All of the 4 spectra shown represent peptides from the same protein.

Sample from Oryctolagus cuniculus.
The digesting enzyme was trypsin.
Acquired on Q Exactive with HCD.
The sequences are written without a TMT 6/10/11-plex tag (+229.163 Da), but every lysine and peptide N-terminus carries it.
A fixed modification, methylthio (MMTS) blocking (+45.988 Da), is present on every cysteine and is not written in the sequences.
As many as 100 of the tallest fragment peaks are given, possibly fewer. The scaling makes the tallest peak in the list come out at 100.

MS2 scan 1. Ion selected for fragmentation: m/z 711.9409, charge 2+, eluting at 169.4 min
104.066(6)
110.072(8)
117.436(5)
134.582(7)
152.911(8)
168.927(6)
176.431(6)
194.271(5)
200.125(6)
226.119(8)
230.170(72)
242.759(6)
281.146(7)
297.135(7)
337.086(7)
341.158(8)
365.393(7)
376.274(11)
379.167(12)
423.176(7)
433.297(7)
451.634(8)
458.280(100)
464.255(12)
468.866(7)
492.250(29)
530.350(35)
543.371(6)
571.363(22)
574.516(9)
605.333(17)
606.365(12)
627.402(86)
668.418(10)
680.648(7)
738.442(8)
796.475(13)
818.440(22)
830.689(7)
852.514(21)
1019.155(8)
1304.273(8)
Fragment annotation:
mz,ion
376.274,y1 +K
433.297,y2 +G
530.350,y3 +P
627.402,y4 +P
852.514,y6 +PQ
458.280,b2 +LD
571.363,b3 +I
668.418,b4 +P
796.475,b5 +Q
543.371,a3
226.119,int(PQ)
230.170,tag ion
What it could be: {"LDIPQPPGK": "99%"}

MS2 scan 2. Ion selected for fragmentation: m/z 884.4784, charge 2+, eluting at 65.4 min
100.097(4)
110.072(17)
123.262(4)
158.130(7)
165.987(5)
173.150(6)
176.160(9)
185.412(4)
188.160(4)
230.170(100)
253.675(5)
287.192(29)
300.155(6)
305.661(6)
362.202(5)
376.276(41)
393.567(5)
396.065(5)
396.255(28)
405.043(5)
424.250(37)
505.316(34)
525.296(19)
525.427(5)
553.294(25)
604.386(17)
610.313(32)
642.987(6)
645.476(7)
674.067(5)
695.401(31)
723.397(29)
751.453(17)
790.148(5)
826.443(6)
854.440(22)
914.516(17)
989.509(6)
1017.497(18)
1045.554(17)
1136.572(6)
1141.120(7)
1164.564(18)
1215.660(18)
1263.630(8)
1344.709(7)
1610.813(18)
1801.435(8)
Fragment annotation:
mz,ion
376.276,y1 +K
505.316,y2 +E
604.386,y3 +V
751.453,y4 +F
914.516,y5 +Y
1045.554,y6 +M
1215.660,y8 +GI
1344.709,y9 +E
287.192,b1 +G
424.250,b2 +H
553.294,b3 +E
610.313,b4 +G
723.397,b5 +I
362.202,b5++
854.440,b6 +M
1017.497,b7 +Y
1164.564,b8 +F
1263.630,b9 +V
396.255,a2
525.296,a3
695.401,a5
826.443,a6
989.509,a7
1136.572,a8
300.155,int(EGI)
110.072,imm. H
230.170,tag ion
What it could be: {"GHEGIMYFVEK": "99%"}

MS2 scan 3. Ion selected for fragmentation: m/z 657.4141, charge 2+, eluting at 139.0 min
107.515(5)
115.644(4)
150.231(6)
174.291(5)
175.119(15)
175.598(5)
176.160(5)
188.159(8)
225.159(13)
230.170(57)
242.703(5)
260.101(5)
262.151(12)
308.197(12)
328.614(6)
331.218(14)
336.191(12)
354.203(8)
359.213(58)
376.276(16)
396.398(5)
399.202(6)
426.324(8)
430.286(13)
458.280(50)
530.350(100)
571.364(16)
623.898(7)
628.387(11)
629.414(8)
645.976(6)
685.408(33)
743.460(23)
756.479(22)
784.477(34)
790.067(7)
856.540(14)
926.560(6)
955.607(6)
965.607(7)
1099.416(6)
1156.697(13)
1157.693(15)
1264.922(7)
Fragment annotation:
mz,ion
376.276,y1 +K
530.350,y3 +PG
629.414,y4 +V
743.460,y6 +GG
856.540,y7 +I
955.607,y8 +V
359.213,b1 +E
458.280,b2 +V
571.364,b3 +I
628.387,b4 +G
685.408,b5 +G
784.477,b6 +V
331.218,a1
430.286,a2
756.479,a6
230.170,tag ion
What it could be: {"EVIGGVPGK": "99%"}

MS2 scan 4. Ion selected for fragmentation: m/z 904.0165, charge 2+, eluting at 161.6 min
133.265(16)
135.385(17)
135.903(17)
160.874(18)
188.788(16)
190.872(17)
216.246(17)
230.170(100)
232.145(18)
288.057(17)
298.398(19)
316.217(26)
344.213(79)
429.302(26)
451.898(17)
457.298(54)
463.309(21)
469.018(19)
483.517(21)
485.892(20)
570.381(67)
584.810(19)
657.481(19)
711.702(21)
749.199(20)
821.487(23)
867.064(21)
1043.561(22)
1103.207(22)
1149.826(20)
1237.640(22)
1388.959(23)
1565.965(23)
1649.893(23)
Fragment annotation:
mz,ion
463.309,y2 +SK
821.487,y6
1237.640,y10
344.213,b1 +N
457.298,b2 +L
570.381,b3 +L
1043.561,b8
316.217,a1
429.302,a2
230.170,tag ion
What it could be: {"NLLASEEGITSSK": "99%"}

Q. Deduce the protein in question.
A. Myomesin-1 (MYOM1, A0A5F9DAG5).